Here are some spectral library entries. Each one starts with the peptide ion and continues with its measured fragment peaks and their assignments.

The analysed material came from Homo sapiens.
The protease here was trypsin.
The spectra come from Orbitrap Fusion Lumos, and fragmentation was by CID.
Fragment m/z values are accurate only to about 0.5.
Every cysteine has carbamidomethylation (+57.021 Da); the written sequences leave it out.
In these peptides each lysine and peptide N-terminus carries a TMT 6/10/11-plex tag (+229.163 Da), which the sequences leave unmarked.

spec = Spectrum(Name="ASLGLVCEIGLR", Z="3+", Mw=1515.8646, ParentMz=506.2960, mass=[158.1, 166.1, 175.2, 230.3, 237.2, 248.8, 271.3, 273.3, 301.3, 328.3, 338.3, 345.3, 376.4, 377.4, 379.3, 388.2, 400.8, 401.9, 414.8, 421.4, 423.8, 432.4, 441.4, 448.6, 458.4, 470.3, 473.1, 474.2, 477.0, 478.4, 480.2, 481.7, 482.5, 485.9, 487.2, 488.4, 489.5, 490.6, 491.6, 492.4, 494.5, 496.4, 497.4, 499.8, 500.4, 515.6, 516.5, 519.4, 521.4, 528.9, 530.4, 536.4, 543.5, 549.8, 554.0, 573.0, 587.0, 593.4, 608.9, 609.5, 615.5, 622.9, 624.5, 636.3, 644.6, 658.0, 671.2, 672.0, 673.0, 674.5, 680.3, 681.2, 682.0, 694.2, 695.2, 696.1, 722.1, 757.4, 767.6, 775.4, 846.6, 1200.7, 1202.6], I=[2, 2, 6, 6, 4, 3, 2, 2, 3, 3, 3, 2, 5, 2, 5, 8, 5, 2, 100, 1, 61, 3, 3, 2, 2, 1, 2, 1, 1, 1, 2, 3, 1, 6, 2, 7, 4, 4, 4, 5, 5, 5, 23, 1, 11, 1, 4, 2, 2, 2, 38, 2, 7, 2, 1, 4, 25, 2, 11, 3, 61, 1, 2, 1, 17, 10, 3, 34, 6, 7, 96, 67, 46, 2, 4, 2, 1, 2, 1, 11, 10, 1, 2], annotation=["", "", "y1", "", "", "", "", "", "b1", "y3-NH3", "", "", "", "", "", "b2", "", "", "y7-H2O(2+)", "", "y7(2+)", "", "y4-NH3", "", "y4", "", "", "", "", "", "", "", "", "", "", "", "", "", "", "", "", "", "", "", "", "", "", "", "b8-H2O(2+)", "", "b8(2+)", "", "", "", "", "", "b9(2+)", "", "y11(2+)", "", "b10(2+)", "", "", "", "", "", "", "b11(2+)", "", "", "", "", "", "", "", "", "", "", "", "", "y7", "", ""])
How sure: 0.98

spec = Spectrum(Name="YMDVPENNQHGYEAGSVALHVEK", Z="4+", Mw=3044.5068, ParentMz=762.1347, mass=[230.3, 371.4, 376.4, 377.3, 427.8, 455.2, 463.4, 487.3, 489.4, 490.4, 505.4, 506.4, 566.3, 576.2, 583.3, 585.1, 596.9, 604.5, 605.5, 606.6, 613.2, 620.6, 626.7, 639.4, 640.4, 645.6, 660.9, 669.0, 676.1, 685.2, 688.8, 689.5, 695.0, 701.9, 707.6, 715.8, 720.7, 729.7, 730.6, 738.5, 739.5, 740.5, 741.5, 742.5, 749.6, 753.7, 770.4, 794.9, 795.6, 797.6, 798.6, 800.4, 803.5, 805.7, 809.3, 815.1, 839.6, 840.4, 841.9, 842.5, 848.2, 854.7, 855.6, 863.8, 885.5, 890.5, 891.2, 898.3, 899.0, 904.3, 919.8, 925.7, 926.7, 939.9, 955.4, 958.4, 963.6, 964.5, 965.6, 968.3, 993.8, 1002.9, 1011.7, 1052.7, 1061.7, 1078.6, 1079.6, 1087.9, 1088.7, 1096.5, 1097.1, 1130.9, 1139.4, 1144.8, 1153.1, 1153.7, 1155.2, 1192.7, 1320.7, 1321.6], I=[5, 40, 37, 6, 11, 5, 5, 7, 10, 5, 96, 20, 5, 33, 5, 11, 8, 93, 27, 5, 13, 22, 5, 52, 16, 5, 8, 9, 7, 18, 8, 5, 28, 8, 13, 11, 13, 36, 7, 53, 21, 9, 62, 19, 7, 15, 7, 41, 46, 16, 5, 6, 57, 19, 20, 73, 14, 5, 5, 6, 57, 17, 6, 51, 8, 5, 15, 17, 28, 33, 5, 11, 7, 13, 11, 9, 12, 29, 11, 14, 5, 40, 26, 15, 18, 7, 5, 12, 13, 32, 80, 5, 6, 18, 33, 100, 5, 10, 14, 9], annotation=["", "y4(2+)", "y1", "y1 isotope", "y5(2+)", "", "y6(2+)", "y2-H2O", "", "", "y2", "", "", "y14(3+)", "", "y9(2+)", "", "y3", "y3 isotope", "", "", "y10(2+)", "", "b3", "b3 isotope", "", "", "", "y11-H2O(2+)", "y11(2+)", "", "", "y17(3+)", "", "", "", "", "b10(2+)", "", "b4", "b4 isotope", "", "y4", "y4 isotope", "", "", "", "y13(2+)", "", "", "", "", "y20(3+)", "", "", "b20(3+)", "b12(2+)", "", "", "", "b21(3+)", "y5 or y14-H2O(2+)", "", "y14(2+)", "", "", "", "", "", "b13(2+)", "", "y6", "y6 isotope", "b14(2+)", "", "", "", "b6", "b6 isotope", "b15(2+)", "", "", "b16(2+)", "", "", "b7", "b7 isotope", "", "", "b18(2+)", "", "", "", "", "b19(2+)", "", "", "b8", "b9", "b9 isotope"])
How sure: 0.99

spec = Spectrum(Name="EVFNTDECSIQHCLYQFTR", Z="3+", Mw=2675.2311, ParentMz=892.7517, mass=[359.3, 423.3, 458.3, 459.4, 468.4, 523.9, 532.6, 533.3, 551.3, 552.4, 563.1, 574.0, 605.4, 606.4, 617.7, 618.4, 623.4, 673.9, 683.5, 708.5, 714.4, 715.4, 719.5, 720.5, 727.3, 737.3, 749.8, 798.6, 807.3, 820.5, 824.0, 827.5, 828.5, 831.8, 840.5, 845.8, 854.2, 856.8, 862.9, 869.2, 871.8, 872.8, 878.0, 878.8, 880.8, 881.6, 905.4, 911.8, 917.6, 923.5, 925.8, 935.5, 936.6, 970.7, 979.8, 980.5, 981.8, 982.5, 987.5, 988.6, 1036.9, 1048.2, 1049.9, 1055.7, 1063.9, 1064.6, 1065.6, 1110.5, 1124.6, 1125.6, 1126.7, 1128.0, 1143.5, 1146.7, 1159.9, 1187.7, 1201.6, 1224.6, 1225.6, 1234.5, 1235.5, 1243.0, 1245.6, 1251.8, 1252.7, 1253.6, 1254.6, 1260.4, 1261.4, 1262.2, 1293.6, 1294.6, 1311.6, 1312.6, 1406.7, 1407.8, 1424.8, 1425.7, 1552.7, 1553.7], I=[13, 14, 20, 22, 11, 25, 10, 10, 25, 10, 33, 11, 26, 10, 14, 26, 11, 17, 11, 11, 41, 21, 31, 11, 13, 10, 14, 9, 37, 22, 10, 52, 29, 16, 23, 42, 20, 11, 59, 13, 62, 12, 25, 12, 10, 25, 19, 16, 9, 11, 39, 67, 55, 11, 16, 27, 12, 36, 100, 74, 17, 11, 10, 10, 45, 39, 31, 15, 88, 82, 10, 40, 10, 13, 13, 14, 17, 22, 9, 9, 15, 12, 9, 18, 62, 54, 12, 19, 18, 11, 23, 22, 19, 16, 10, 11, 20, 19, 30, 37], annotation=["b1", "y3", "b2", "", "", "", "", "", "y4", "y4 isotope", "y8(2+)", "", "b3", "b3 isotope", "", "", "", "", "y10(2+)", "", "y5", "y5 isotope", "b4", "b4 isotope", "", "", "", "", "y12(2+)", "b5", "", "y6", "y6 isotope", "", "", "b12(2+)", "", "", "", "", "y13(2+)", "", "", "", "", "", "", "", "", "", "b13(2+)", "b6", "", "", "y15(2+)", "", "", "", "y7", "y7 isotope", "", "", "", "", "b15(2+)", "b7", "b7 isotope", "", "y8", "", "", "b16(2+)", "", "", "", "", "", "b8", "b8 isotope", "", "", "", "", "b18(2+)", "y9", "y9 isotope", "", "", "", "", "b9-H2O", "b9-H2O isotope", "b9", "b9 isotope", "b10-H2O", "", "b10", "b10 isotope", "b11", ""])
How sure: 0.99

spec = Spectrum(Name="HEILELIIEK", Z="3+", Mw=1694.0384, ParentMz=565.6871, mass=[309.8, 366.3, 376.4, 377.3, 422.9, 426.4, 469.0, 482.9, 487.4, 504.5, 505.4, 506.4, 525.5, 538.6, 539.5, 556.9, 582.1, 596.0, 600.5, 617.6, 618.5, 619.5, 646.4, 660.5, 722.5, 731.6, 851.6, 964.7, 1077.7], I=[4, 2, 30, 2, 1, 10, 4, 71, 4, 2, 53, 4, 12, 1, 100, 3, 2, 53, 4, 2, 47, 4, 2, 56, 1, 7, 3, 8, 4], annotation=["y3(2+)", "y4(2+)", "y1", "y1 isotope", "", "b5(2+)", "", "b6(2+)", "", "", "y2", "y2 isotope", "", "", "b7(2+)", "", "", "b8(2+)", "", "", "y3", "y3 isotope", "", "b9(2+)", "b4", "y4", "b5", "b6", "b7"])
How sure: 0.99